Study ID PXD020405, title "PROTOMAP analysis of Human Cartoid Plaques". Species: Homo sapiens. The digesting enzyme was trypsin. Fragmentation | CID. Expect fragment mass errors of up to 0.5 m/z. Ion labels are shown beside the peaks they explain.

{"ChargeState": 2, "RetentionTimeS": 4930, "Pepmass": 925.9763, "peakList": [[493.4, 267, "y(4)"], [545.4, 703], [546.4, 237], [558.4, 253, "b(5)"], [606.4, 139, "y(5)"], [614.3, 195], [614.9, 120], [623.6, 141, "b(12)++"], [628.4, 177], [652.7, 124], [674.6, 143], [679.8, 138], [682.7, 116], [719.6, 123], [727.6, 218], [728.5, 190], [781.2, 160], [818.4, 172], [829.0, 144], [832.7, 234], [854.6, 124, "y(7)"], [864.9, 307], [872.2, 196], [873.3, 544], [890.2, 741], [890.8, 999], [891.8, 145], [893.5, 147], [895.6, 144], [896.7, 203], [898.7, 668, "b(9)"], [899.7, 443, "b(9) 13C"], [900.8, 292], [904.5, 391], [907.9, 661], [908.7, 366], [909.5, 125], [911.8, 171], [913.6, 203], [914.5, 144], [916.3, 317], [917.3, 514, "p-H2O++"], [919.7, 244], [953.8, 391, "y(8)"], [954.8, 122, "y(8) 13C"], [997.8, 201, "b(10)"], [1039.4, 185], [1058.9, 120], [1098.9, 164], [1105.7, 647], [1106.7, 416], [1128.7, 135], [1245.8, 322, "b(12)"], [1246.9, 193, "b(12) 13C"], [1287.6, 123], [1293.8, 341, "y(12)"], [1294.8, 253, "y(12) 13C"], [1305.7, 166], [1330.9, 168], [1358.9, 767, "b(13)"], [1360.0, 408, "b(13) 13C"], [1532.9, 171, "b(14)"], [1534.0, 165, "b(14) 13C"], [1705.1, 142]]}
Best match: SQSVRPGADVTFIC(pam)TAK
Certainty: very likely, 90%
Formula: C79H131N23O26S; Calculated monoisotopic mass: 1849.9356 Da; Explained intensity: 33%; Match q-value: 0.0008; From protein: Basement membrane-specific heparan sulfate proteoglycan core protein (HSPG2, P98160); Residues: 1780-1796; Taxon: Homo sapiens; Residues whose order the peaks leave open: S1-R5, P6-D9, T11-F12, T15-K17